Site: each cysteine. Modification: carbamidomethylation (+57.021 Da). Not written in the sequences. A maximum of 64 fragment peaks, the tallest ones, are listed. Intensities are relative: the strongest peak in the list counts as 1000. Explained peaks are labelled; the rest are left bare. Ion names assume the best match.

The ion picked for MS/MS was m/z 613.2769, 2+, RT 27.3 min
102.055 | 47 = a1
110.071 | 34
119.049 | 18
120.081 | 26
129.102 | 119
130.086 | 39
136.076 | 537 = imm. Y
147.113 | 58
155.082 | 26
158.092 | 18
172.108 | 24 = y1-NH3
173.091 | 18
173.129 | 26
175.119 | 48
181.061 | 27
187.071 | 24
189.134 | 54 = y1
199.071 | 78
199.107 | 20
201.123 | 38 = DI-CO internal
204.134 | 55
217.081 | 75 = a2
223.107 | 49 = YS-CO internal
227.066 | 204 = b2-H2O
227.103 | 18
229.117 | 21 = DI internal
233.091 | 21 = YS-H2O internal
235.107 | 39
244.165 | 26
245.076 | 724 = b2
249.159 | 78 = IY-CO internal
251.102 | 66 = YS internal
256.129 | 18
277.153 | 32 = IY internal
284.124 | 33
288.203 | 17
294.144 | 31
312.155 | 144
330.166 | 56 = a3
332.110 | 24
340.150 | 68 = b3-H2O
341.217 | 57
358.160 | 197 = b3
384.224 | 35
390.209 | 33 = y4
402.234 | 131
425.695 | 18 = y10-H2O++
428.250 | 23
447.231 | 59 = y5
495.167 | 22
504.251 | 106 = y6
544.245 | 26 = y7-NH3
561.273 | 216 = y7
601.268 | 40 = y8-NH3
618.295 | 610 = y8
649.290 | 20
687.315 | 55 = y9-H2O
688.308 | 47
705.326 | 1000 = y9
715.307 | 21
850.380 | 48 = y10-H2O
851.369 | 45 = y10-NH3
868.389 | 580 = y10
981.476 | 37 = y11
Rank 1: EDIYSGGGGGGSR[Methyl], probability 0.85; or none of these, probability 0.15
Mods: methylation on R13
Formula: C49H76N16O21
Calculated monoisotopic mass: 1224.5371 Da
Cleavages seen: 9 of 12
Organism: Homo sapiens
Measured neutral mass: 1224.539 Da

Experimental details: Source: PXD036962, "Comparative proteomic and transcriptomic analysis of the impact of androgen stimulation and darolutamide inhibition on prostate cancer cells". The sample is from Homo sapiens. Sample conditions: strain: VCaP; material: prostate cancer cell line. The sample was digested using trypsin. Fragmentation: HCD; instrument: Q Exactive Plus.